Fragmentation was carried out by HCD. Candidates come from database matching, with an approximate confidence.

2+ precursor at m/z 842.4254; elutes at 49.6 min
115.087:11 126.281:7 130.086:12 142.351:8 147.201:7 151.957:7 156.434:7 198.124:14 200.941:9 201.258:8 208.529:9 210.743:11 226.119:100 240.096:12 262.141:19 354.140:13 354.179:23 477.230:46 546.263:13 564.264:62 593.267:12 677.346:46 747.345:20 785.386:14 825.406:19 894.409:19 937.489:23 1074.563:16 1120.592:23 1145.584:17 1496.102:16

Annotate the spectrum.
262.141 y2+, 477.230 y4+, 564.264 y5+, 677.346 y6+, 937.489 y8+, 1074.563 y9+, 1145.584 y10+, 226.119 b2+, 354.179 b3+, 747.345 b7+, 894.409 b8+, 1120.592 b10+, 130.086 y1-NH3+, 785.386 y14-NH3++, 593.267 b6-NH3+, 198.124 a2+

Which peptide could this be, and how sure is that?
PQQNAAHFLLSTNDK (99%)

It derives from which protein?
Serine/threonine-protein phosphatase 2A 55 kDa regulatory subunit B delta isoform (PPP2R2D, Q66LE6), residues 109 to 123.

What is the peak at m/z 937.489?
m/z 937.489 is assigned as y8+, that is, the last 8 residues (FLLSTNDK), charge 1+.